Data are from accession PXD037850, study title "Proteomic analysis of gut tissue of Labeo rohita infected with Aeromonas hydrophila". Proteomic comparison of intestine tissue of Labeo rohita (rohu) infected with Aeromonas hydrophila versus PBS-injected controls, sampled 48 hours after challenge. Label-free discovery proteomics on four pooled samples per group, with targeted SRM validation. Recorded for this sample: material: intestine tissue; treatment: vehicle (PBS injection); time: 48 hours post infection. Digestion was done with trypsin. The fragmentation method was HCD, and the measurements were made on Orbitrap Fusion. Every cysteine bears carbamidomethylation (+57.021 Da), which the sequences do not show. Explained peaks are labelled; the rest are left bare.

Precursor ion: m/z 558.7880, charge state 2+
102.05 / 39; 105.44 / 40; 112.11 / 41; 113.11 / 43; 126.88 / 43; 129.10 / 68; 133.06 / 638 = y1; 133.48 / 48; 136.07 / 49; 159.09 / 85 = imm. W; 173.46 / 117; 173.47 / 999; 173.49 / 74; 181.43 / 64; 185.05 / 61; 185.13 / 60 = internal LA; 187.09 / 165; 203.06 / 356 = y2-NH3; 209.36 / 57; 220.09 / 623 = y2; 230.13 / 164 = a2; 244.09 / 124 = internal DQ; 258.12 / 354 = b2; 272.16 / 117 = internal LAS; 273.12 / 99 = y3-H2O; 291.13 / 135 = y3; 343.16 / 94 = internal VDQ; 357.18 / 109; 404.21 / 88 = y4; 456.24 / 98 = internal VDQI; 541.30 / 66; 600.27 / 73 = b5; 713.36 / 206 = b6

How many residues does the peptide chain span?
Peptide length = 10 residues.

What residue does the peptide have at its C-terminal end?
N, that is, asparagine.

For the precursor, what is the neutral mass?
In daltons, 1115.561, from (m/z − 1.00728) × 2.

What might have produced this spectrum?
AWVDQILASN
Posterior probability: 99%
Also possible: nothing close

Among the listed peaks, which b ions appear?
b2, b5 and b6.

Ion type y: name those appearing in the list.
y1, y2, y3 and y4.

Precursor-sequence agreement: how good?
The theoretical value, m/z 558.7878, yields a relative error of +0.3 ppm.